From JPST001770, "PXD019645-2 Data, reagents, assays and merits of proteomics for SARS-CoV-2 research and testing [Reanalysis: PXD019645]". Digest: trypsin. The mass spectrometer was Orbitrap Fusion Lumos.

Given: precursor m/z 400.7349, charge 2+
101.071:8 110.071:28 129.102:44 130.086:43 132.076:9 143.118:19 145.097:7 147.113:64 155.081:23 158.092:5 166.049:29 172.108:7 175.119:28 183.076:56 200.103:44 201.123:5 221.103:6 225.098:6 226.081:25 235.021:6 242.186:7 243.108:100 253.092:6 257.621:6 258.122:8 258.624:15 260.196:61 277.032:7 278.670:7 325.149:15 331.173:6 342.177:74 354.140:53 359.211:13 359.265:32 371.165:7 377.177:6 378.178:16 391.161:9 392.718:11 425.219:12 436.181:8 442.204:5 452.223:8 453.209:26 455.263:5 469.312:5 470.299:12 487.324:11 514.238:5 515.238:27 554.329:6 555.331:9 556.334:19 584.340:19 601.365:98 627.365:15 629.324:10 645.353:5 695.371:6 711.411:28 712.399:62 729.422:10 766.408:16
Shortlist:
1. AQNQVLK, 99%
Chemical formula: C34H61N11O11 | Monoisotopic mass: 799.4552 Da | Mass error: +0.1 ppm | Intensity explained: 50%
Ions assigned: imm(Q) (101.071), y1-H2O (129.102), y1-NH3 (130.086), y1 (147.113), a2 (172.108), b2-NH3 (183.076), b2 (200.103), y2-H2O (242.186), y2 (260.196), int(NQV) (342.177), y3 (359.265), int(QNQ) (371.165), b4 (442.204), int(NQVL) (455.263), y4-H2O (469.312), y4-NH3 (470.299), y4 (487.324), y5-NH3 (584.340), y5 (601.365), y6-NH3 (712.399), y6 (729.422)